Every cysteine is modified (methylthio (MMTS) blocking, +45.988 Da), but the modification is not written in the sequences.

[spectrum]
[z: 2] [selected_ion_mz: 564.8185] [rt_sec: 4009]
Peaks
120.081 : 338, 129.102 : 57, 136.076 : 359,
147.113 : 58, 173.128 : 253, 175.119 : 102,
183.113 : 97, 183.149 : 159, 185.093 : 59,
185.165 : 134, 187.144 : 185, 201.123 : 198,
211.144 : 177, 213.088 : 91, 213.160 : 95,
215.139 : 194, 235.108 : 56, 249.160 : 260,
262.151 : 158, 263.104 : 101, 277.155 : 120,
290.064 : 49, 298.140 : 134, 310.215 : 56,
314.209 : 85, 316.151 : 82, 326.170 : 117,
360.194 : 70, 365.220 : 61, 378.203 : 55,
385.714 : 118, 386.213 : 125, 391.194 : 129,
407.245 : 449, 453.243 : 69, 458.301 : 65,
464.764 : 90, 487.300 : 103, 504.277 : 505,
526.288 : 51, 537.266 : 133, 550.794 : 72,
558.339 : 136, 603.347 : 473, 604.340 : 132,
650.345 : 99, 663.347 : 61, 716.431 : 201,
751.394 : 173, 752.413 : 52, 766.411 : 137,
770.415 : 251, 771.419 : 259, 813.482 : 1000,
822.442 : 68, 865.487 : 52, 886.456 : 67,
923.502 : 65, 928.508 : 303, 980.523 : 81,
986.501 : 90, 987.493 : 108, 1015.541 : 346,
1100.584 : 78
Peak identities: 175.12 y1 | 262.15 y2 | 391.19 y3 | 504.28 y4 | 603.35 y5 | 716.43 y6 | 813.48 y7 | 407.25 y7^2 | 928.51 y8 | 1015.54 y9 | 201.12 b2 | 316.15 b3 | 526.29 b5 | 183.11 b2-H2O | 298.14 b3-H2O | 173.13 a2 | 183.15 internal PL-CO | 185.09 internal DP-CO | 185.17 internal LV-CO | 211.14 internal PL | 213.09 internal DP | 213.16 internal LV | 310.22 internal PLV | 326.17 internal DPL
Rank 1: LSDPLVLESR, confident, 99%
Mods: none; Elemental formula: C49H85N13O17; Intensity explained: 53%; Backbone bonds with an ion: 9 of 9; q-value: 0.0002; Source protein: Protein transport protein Sec16B (Sec16b, Q75N33); Position in protein: 673-682; Organism: Rattus norvegicus; Neutral mass: 1127.622 Da; Residues the ladder does not order: none

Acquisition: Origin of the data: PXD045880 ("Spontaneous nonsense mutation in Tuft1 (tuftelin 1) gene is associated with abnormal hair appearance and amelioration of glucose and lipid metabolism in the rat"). Material from Rattus norvegicus was analysed. Conditions of this sample: strain: BXH6 recombinant inbred; material: liver; genotype: Tuft1 nonsense mutant. Protease for the digest: trypsin. The peptide ions were fragmented by HCD; the mass spectrometer was Orbitrap Exploris 480.